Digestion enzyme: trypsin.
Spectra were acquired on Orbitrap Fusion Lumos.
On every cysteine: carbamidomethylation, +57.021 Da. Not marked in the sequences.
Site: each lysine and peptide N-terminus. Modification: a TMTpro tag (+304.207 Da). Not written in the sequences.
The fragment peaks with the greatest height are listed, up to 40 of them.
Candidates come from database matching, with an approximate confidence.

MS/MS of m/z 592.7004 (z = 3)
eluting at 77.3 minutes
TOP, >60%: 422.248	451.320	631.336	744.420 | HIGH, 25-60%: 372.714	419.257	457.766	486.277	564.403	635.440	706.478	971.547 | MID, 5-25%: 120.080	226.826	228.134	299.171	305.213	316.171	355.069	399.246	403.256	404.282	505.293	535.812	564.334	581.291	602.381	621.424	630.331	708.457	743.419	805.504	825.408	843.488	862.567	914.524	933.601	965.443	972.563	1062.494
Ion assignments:
451.320  y1 +K
564.403  y2 +L
635.440  y3 +A
706.478  y4 +A
862.567  y6 +GV
933.601  y7 +A
419.257  b1 +N
631.336  b3 +PD
744.420  b4 +I
843.488  b5 +V
914.524  b6 +A
971.547  b7 +G
228.134  VAG internal
299.171  AGVA internal
305.213  whole tag
Proposed peptides:
- NPDIVAGVAALK (prob. 99%)
PTMs: only the fixed ones | Theoretical neutral mass: 1775.0802 Da | Mass error: -0.5 ppm | Backbone bonds with an ion: 10 of 11 | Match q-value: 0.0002
Another precursor seems to contribute: M(+15.99)EPFFPSGLK/3 at m/z 593.00, with b2 581.291, y3 621.424, y4 708.457, y5 805.504, b4 825.408